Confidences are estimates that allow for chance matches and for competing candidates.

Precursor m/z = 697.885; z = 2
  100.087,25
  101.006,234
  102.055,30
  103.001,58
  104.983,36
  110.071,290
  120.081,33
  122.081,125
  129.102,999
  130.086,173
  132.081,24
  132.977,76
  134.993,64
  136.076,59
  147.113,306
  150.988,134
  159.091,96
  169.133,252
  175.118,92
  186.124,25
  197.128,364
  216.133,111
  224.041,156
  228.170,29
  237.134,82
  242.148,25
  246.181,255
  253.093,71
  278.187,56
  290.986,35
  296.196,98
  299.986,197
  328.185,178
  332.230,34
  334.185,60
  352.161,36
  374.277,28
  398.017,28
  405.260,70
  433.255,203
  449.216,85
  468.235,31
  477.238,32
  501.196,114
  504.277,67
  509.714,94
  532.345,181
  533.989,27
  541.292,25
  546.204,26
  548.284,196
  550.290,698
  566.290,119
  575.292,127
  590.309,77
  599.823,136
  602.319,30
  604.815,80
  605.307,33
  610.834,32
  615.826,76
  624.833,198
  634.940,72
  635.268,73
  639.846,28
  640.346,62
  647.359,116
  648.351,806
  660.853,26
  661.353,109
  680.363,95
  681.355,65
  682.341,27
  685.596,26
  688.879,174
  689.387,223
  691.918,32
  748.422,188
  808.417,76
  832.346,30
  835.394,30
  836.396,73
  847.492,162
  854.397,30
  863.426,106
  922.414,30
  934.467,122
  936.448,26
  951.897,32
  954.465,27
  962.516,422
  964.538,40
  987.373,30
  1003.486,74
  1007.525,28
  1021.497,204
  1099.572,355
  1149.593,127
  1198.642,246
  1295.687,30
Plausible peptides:
1. VPVHDVTDASKVK	confident
Modifications: none | Molecular formula: C61H103N17O20 | Calculated mass: 1393.7565 Da | Share of listed intensity explained: 72% | Backbone bonds with an ion: 11 of 12 | Protein: Filamin-A (FLNA, P21333) | Organism: Homo sapiens
Peak annotations: y1-18 at 129.102 | y12(2+) at 648.351 | y10(2+) at 550.290 | y9 at 962.516 | b2 at 197.128 | y10 at 1099.572 | y1 at 147.113 | immonium H at 110.071 | y2 at 246.181 | a2 at 169.133 | y11 at 1198.642 | p-18(2+) M+1 at 689.387 | b10 at 1021.497 | b4 at 433.255 | b12(2+) at 624.833 | b5 at 548.284 | y7 at 748.422 | y5 at 532.345 | p-18(2+) at 688.879 | y1-17 at 130.086 | y8 at 847.492 | y11(2+) at 599.823 | b11 at 1149.593 | b11(2+) at 575.292 | b9 at 934.467 | b11-18(2+) at 566.290 | b6 at 647.359 | internal SK at 216.133 | b8 at 863.426 | b3 at 296.196 | internal PVHD at 449.216 | internal VH at 237.134 | b12-18(2+) at 615.826 | b10-18 at 1003.486 | internal HD at 253.093 | a4 at 405.260 | internal PVH at 334.185 | b3-18 at 278.187 | internal VHD at 352.161 | y12 at 1295.687 | y2-18 at 228.170 | y12-17(2+) at 639.846 | y3 at 374.277 | y10-18(2+) at 541.292

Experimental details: The specimen is from Homo sapiens. Tissue homogenised in OFFGel buffer (urea, thiourea, DTT); 2 mg protein OFFGel fractionated (pH 3-10, 12 fractions); acetone precipitation, reduction, alkylation, trypsin digestion, stage-tip cleanup; 120 min acetonitrile gradient on Q Exactive, DDA. Recorded for this sample: run type: fraction series; material: ureter tissue; clinical group: healthy; extract: whole tissue protein extract, OFFGel isoelectric focusing prefractionation, tryptic digest; method: Q Exactive, 120 min reversed-phase gradient, DDA; fraction: OFFGel fraction 5. Digestion enzyme: trypsin. Tandem mass spectra were obtained by HCD.